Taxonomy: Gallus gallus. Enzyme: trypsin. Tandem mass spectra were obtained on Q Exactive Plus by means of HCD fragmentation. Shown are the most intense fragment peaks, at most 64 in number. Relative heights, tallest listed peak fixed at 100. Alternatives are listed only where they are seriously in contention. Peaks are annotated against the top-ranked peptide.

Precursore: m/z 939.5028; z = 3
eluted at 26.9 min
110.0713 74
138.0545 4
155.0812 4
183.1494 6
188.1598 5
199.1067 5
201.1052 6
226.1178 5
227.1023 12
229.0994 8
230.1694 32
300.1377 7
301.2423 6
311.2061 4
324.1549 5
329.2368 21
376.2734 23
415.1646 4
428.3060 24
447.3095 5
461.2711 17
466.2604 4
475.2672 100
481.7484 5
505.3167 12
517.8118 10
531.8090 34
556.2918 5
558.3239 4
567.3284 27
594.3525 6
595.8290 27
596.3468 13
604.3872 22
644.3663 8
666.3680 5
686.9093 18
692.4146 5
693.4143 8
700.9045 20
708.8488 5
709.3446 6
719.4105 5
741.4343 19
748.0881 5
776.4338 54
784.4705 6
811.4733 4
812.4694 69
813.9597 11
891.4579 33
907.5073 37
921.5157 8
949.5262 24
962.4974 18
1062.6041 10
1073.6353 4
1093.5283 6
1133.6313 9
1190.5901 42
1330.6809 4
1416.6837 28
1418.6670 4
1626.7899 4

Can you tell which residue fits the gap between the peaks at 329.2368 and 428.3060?
A difference of 99.0692 is observed; it matches valine (V), residue mass 99.0684.

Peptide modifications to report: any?
Yes: a TMT 6/10/11-plex tag on the N-terminus, deamidation on N18 and a TMT 6/10/11-plex tag on K23.

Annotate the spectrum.
mz,ion
376.2734,y1 +K[+229.1629]
505.3167,y2 +E
604.3872,y3 +V
719.4105,y4 +D
776.4338,y5 +G
891.4579,y6 +N[+0.9840]
962.4974,y7 +A
481.7484,y7^2+
1093.5283,y8 +M
1190.5901,y9 +P
1416.6837,y11 +PE
708.8488,y11^2+
329.2368,b1 +[+229.1629]-V
428.3060,b2 +V
741.4343,b5 +PSE
812.4694,b6 +A
949.5262,b7 +H
475.2672,b7^2+
1062.6041,b8 +L
531.8090,b8^2+
567.3284,b9^2+ +A
644.3663,b11^2+ +GP
700.9045,b12^2+ +L
813.9597,b14^2+ +PE
466.2604,b7-18^2+
558.3239,b9-18^2+
301.2423,a1
784.4705,a6
155.0812,internal GP
199.1067,internal PE-28
201.1052,internal PM-28
226.1178,internal AGP
227.1023,internal PE
229.0994,internal PM
300.1377,internal PMA
324.1549,internal PEP
415.1646,internal PMAN[+0.9840]
110.0713,imm. H
230.1694,cleaved tag
709.3446,y11^2+ 13C

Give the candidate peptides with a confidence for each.
- [+229.1629]-VVPSEAHLAGPLPEPMAN[+0.9840]GDVEK[+229.1629] (very high, 99%)